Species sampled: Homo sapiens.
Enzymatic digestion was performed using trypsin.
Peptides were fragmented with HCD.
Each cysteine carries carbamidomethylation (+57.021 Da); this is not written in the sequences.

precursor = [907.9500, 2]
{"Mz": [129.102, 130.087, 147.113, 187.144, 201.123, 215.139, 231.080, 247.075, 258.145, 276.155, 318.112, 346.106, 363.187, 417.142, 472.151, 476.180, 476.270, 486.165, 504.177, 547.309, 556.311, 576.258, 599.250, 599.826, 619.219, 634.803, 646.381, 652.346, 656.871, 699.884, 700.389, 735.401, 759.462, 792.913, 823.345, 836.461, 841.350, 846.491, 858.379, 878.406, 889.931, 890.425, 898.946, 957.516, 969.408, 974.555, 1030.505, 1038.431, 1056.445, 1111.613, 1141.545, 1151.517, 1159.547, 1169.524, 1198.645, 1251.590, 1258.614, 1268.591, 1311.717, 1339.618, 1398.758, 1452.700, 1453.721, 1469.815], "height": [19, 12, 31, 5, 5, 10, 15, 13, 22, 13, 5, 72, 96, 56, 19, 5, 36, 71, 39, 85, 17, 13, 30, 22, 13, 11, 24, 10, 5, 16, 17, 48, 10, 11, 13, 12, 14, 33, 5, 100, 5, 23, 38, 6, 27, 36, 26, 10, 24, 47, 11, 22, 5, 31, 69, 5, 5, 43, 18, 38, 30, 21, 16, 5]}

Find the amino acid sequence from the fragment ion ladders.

The precursor appears at m/z 907.9500 with charge 2+; its neutral mass is 1813.885 Da.

The y ladder begins at 19.018 (water plus a proton) and is read from the C-terminus:
y1 147.113: +128.095 = K
y2 276.155: +129.042 = E
y3 363.187: +87.032 = S
y4 476.270: +113.083 = L/I
y5 547.309: +71.039 = A
y6 646.381: +99.072 = V
y7 759.462: +113.081 = L/I
y8 846.491: +87.029 = S
y9 974.555: +128.064 = Q
y10 1111.613: +137.058 = H
y11 1198.645: +87.032 = S
y12 1311.717: +113.072 = L/I
y13 1398.758: +87.041 = S
Interval from the last y ion to the full peptide (MH+): 416.13 = an unread stretch

Starting from a proton (1.007), the b series reads from the N-terminus:
b2 231.080: +230.073 = maybe D + D, or E + T; order not shown
b3 346.106: +115.026 = D
b4 417.142: +71.036 = A
b5 504.177: +87.035 = S
b(n) 841.350: +337.173 = an unread stretch
b(n) 969.408: +128.058 = Q
b(n) 1056.445: +87.037 = S
b(n) 1169.524: +113.079 = L/I
b(n) 1268.591: +99.067 = V
b(n) 1339.618: +71.027 = A
b(n) 1452.700: +113.082 = L/I
Going from the last b ion to the whole peptide (MH+ minus water): 344.18 = an unread stretch

Putting the steps together: [230.073 Da]DASLSHQSLVALSEK. This is not a full sequence. L is written for L/I.

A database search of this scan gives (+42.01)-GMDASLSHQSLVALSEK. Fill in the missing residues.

- (+42.01)-GM: calculated 230.073, observed 230.073
The peptide's calculated mass is 1813.888 Da.

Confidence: firm, 99%
What each peak is: 129.102 = y1-H2O+, 130.087 = y1-NH3+, 147.113 = y1+, 201.123 = int. SL, 231.080 = b2+, 247.075 = int. MD, 258.145 = y2-H2O+, 276.155 = y2+, 318.112 = a3+, 346.106 = b3+, 363.187 = y3+, 417.142 = b4+, 476.180 = a5+, 476.270 = y4+, 486.165 = b5-H2O+, 504.177 = b5+, 547.309 = y5+, 556.311 = y10++, 576.258 = b11-H2O++, 599.250 = b6-H2O+, 599.826 = y11++, 634.803 = b12++, 646.381 = y6+, 699.884 = y13++, 700.389 = y13++ 13C, 735.401 = y14++, 759.462 = y7+, 792.913 = y15++, 823.345 = b8-H2O+, 841.350 = b8+, 846.491 = y8+, 898.946 = prec-H2O++, 957.516 = y9-NH3+, 969.408 = b9+, 974.555 = y9+, 1038.431 = b10-H2O+, 1056.445 = b10+, 1111.613 = y10+, 1151.517 = b11-H2O+, 1169.524 = b11+, 1198.645 = y11+, 1268.591 = b12+, 1311.717 = y12+, 1339.618 = b13+, 1398.758 = y13+, 1452.700 = b14+, 1469.815 = y14+